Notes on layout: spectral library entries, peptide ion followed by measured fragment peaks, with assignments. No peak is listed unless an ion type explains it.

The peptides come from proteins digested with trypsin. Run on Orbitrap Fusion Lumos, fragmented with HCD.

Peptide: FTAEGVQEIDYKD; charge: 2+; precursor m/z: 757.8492
(136.075,12.6) (imm(Y))
(173.091,23.0) (int. TA)
(201.086,28.0) (int. AE)
(221.127,95.5) (a2)
(231.111,100.0) (b2-H2O)
(249.122,49.2) (b2)
(258.107,47.7) (int. QE)
(262.138,46.8) (y2)
(286.138,10.3) (int. EGV)
(292.164,32.4) (a3)
(302.134,8.0) (int. TAE)
(302.148,58.9) (b3-H2O)
(320.159,9.0) (b3)
(371.190,13.2) (int. QEI)
(414.197,21.0) (int. EGVQ)
(421.206,12.5) (a4)
(425.201,48.9) (y3)
(446.702,7.7) (y7-H2O^2)
(449.199,12.5) (b4)
(486.219,20.5) (int. QEID)
(540.227,57.9) (y4)
(587.282,14.5) (b6-H2O)
(653.310,35.8) (y5)
(782.352,29.7) (y6)
(892.402,12.9) (y7-H2O)
(893.381,33.4) (y7-NH3)
(910.407,32.2) (y7)
(1009.477,18.2) (y8)
(1066.498,86.1) (y9)
(1177.530,13.4) (y10-H2O)
(1195.537,27.2) (y10)
(1266.573,68.0) (y11)
(1367.627,15.3) (y12)
(1368.627,17.5) (y12 M+1)
Estimated confidence: high

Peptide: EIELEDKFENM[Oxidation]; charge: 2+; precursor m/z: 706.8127
(166.052,18.7) (y1)
(215.138,100.0) (a2)
(225.122,31.1) (b2-H2O)
(243.132,31.2) (b2)
(263.068,7.1) (y2-NH3)
(277.117,4.3) (int. FE)
(280.094,15.7) (y2)
(354.164,27.0) (b3-H2O)
(372.174,24.8) (b3)
(373.169,3.9) (int. EDK)
(391.127,4.2) (y3-H2O)
(467.248,5.6) (b4-H2O)
(486.255,6.1) (int. LEDK)
(520.238,12.4) (int. EDKF)
(539.179,5.2) (y4-NH3)
(556.203,6.2) (y4)
(684.296,9.1) (y5)
(735.323,5.1) (y6-CH4SO)
(782.298,8.7) (y6-NH3)
(799.324,29.7) (y6)
(864.368,6.9) (y7-CH4SO)
(910.353,7.5) (y7-H2O)
(911.345,10.8) (y7-NH3)
(928.365,36.4) (y7)
(977.455,5.6) (y8-CH4SO)
(1024.414,3.9) (y8-NH3)
(1041.450,17.9) (y8)
(1106.495,10.2) (y9-CH4SO)
(1115.521,4.0) (b9-H2O)
(1133.532,5.0) (b9)
(1152.483,8.0) (y9-H2O)
(1170.489,17.3) (y9)
(1230.547,5.5) (b10-NH3)
Estimated confidence: high

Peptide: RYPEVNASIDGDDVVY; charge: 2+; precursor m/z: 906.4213
(182.079,9.5) (y1)
(281.149,18.2) (y2)
(288.081,12.1) (int. DGD)
(316.149,11.9) (int. SID)
(320.171,12.3) (b2)
(403.108,30.3) (int. DGDD)
(450.219,14.4) (b8-H2O^2)
(546.265,17.9) (b4)
(645.330,20.1) (b5)
(708.304,14.8) (b13-NH3^2)
(759.372,14.9) (b6)
(830.411,27.3) (b7)
(917.439,23.2) (b8)
(1002.525,14.5) (a9)
(1030.525,39.1) (b9)
(1317.597,12.3) (b12)
(1432.623,100.0) (b13)
(1531.690,29.7) (b14)
Estimated confidence: high